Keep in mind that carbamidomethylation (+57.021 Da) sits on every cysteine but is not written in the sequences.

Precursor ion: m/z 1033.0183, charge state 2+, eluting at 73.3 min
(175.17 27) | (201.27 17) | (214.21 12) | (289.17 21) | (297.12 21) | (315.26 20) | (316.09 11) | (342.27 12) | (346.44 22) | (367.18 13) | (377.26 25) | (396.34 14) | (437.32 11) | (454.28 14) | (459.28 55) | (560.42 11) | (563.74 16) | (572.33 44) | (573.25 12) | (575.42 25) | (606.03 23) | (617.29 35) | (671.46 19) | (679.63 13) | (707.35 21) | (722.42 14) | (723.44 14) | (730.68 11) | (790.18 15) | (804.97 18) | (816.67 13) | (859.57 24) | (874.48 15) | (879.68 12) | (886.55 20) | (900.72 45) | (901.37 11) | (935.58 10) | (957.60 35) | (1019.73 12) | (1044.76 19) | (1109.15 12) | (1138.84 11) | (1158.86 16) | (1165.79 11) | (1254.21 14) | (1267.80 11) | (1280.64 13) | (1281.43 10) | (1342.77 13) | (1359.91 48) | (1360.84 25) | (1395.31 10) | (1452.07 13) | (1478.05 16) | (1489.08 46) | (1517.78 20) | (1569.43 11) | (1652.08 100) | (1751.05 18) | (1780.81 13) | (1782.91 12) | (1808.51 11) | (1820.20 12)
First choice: GGVTVYEGSGNSASQVINAVR (0.99)
PTMs: none; Chemical formula: C86H141N27O32; Error: -0.7 ppm; Matched intensity: 44%; Bond coverage: 13 of 20; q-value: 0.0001; Protein match: MurNAc-LAA domain-containing protein (DR_1469, Q9RUC0); Location: 333-353; Species: Deinococcus radiodurans; Measured neutral mass: 2064.022 Da
Fragment annotation: 1652.08 y16, 459.28 y4, 1359.91 y14, 1489.08 y15, 572.33 y5, 957.60 y9, 175.17 y1, 1360.84 y14 isotope, 297.12 b4-18, 886.55 y8, 315.26 b4, 671.46 y6, 1044.76 y10, 1751.05 y17, 1158.86 y11, 396.34 b5-18, 1342.77 y14-17, 214.21 b3, 573.25 y5 isotope

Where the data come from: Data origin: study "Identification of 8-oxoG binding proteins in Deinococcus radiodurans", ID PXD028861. This one is from Deinococcus radiodurans R1 = ATCC 13939 = DSM 20539. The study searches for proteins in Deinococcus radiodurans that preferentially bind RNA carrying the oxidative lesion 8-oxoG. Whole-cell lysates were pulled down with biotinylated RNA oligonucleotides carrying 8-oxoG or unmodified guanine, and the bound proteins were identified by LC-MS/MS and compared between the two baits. Sample conditions: strain: R1 (ATCC 13939); material: whole-cell lysate; genotype: wild type; treatment: 8-oxoG-modified RNA bait; medium: TGY; time: harvested at OD600 0.8; extract: RNA affinity pull-down eluate. Digestion of the proteins employed trypsin. The data were collected using HCD fragmentation. Fragments were measured at unit resolution, so match them within 0.5 m/z.